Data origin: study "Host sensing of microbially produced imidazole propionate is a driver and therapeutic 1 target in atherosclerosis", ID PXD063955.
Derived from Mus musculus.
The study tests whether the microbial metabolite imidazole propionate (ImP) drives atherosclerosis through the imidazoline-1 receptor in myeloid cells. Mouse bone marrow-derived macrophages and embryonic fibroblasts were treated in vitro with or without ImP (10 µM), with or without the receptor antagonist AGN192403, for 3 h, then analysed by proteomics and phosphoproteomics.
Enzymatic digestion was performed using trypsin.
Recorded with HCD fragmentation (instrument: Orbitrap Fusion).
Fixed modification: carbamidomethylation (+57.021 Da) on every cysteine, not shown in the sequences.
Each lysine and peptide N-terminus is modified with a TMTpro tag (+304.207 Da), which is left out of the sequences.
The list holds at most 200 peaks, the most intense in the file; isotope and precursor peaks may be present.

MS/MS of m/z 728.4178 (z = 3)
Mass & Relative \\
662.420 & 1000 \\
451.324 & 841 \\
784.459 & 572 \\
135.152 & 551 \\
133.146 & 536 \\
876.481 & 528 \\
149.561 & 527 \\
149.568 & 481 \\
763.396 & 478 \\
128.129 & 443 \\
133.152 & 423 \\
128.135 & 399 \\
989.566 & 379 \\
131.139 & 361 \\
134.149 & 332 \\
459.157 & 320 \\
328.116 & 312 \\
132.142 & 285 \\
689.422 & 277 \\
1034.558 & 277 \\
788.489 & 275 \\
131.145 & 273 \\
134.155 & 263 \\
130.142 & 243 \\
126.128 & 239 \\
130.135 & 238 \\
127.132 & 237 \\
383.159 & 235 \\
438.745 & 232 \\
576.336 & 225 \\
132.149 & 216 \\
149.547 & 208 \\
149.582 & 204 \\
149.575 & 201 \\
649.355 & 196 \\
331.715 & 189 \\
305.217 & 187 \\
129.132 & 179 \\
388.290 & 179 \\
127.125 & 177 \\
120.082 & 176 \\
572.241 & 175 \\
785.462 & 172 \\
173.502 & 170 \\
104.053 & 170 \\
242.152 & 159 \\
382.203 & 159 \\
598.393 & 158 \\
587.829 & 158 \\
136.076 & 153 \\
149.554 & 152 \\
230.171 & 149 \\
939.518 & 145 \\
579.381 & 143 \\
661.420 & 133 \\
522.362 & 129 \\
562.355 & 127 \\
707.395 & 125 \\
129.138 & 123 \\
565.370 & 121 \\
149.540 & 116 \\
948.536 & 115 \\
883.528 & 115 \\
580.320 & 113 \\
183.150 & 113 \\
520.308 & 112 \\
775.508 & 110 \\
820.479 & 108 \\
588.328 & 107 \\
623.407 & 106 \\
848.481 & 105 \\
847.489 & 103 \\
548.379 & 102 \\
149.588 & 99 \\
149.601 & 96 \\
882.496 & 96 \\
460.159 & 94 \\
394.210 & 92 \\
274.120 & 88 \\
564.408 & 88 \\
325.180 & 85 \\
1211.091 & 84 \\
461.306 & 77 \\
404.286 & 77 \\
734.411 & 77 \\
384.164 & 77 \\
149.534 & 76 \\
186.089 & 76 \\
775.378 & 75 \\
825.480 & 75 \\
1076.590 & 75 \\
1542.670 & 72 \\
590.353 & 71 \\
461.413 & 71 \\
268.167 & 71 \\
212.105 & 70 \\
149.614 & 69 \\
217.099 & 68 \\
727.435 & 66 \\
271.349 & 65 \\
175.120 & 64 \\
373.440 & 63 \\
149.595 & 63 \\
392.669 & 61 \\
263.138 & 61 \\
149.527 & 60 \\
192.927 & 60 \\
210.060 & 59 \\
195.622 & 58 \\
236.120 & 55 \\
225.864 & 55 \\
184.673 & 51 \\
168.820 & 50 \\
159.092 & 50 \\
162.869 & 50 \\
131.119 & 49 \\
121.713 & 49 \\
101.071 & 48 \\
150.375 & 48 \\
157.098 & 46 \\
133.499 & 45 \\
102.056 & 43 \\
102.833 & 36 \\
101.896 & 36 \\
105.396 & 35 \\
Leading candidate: SQENILQGFSLPNK
Conf.: 99%
Chemical formula: C85[13C]14H161N21[15N]4O29
Share of listed intensity explained: 47%
Bond coverage: 9 of 13
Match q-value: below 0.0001
Neutral mass: 2182.232 Da
Fragment assignments:
mz,ion
101.071,Q immonium
102.056,E immonium
120.082,F immonium
126.128,reporter
127.125,reporter
127.132,reporter
128.129,reporter
128.135,reporter
129.132,reporter
129.138,reporter
130.135,reporter
130.142,reporter
131.139,reporter
131.145,reporter
132.142,reporter
132.149,reporter
133.146,reporter
133.152,reporter
134.149,reporter
134.155,reporter
135.152,reporter
305.217,intact tag
331.715,y3^2
451.324,y1
520.308,b2
565.370,y2
649.355,b3
662.420,y3
763.396,b4
775.508,y4
848.481,a5
876.481,b5
989.566,b6
Further peaks fit a co-eluting peptide: GVDIVMDPLGGSDTAK, charge 3, m/z 728.40; its peaks: b2 461.306, y2 522.362, b3 576.336, y3 623.407, b4 689.422, b5 788.489, y6 882.496, y7 939.518, b7 1034.558